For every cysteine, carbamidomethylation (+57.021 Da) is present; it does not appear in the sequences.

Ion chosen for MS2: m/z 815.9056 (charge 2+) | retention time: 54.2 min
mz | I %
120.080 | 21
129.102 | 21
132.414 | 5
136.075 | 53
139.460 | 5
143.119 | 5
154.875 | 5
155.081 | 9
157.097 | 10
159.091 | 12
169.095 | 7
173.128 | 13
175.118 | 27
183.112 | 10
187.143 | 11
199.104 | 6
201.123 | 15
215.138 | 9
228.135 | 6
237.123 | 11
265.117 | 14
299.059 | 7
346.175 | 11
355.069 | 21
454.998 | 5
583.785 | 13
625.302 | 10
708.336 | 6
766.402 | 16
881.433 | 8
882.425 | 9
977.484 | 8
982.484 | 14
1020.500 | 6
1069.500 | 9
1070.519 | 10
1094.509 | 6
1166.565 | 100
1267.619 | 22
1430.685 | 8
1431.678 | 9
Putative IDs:
* VTYTPSTDFTTEIR (confidence 99%)
Chemical formula: C72H111N17O26; Theoretical neutral mass: 1629.7886 Da; Share of listed intensity explained: 67%; Order taken from the database: V1-T2, F9-I13
Fragment assignments: 120.08 -> F immonium, 136.08 -> Y immonium, 173.13 -> a2, 175.12 -> y1, 183.11 -> b2-H2O, 201.12 -> b2, 237.12 -> int. TY-CO, 265.12 -> int. TY, 346.18 -> b3-H2O, 583.79 -> y10²⁺, 625.30 -> y11-H2O²⁺, 766.40 -> y6, 881.43 -> y7, 982.48 -> y8, 1069.50 -> y9, 1166.57 -> y10, 1267.62 -> y11, 1430.69 -> y12, 1431.68 -> y12 13C

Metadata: Conditions of this sample: material: tomb wall material. The proteins had been digested by trypsin. MS/MS acquired on Orbitrap Exploris 480.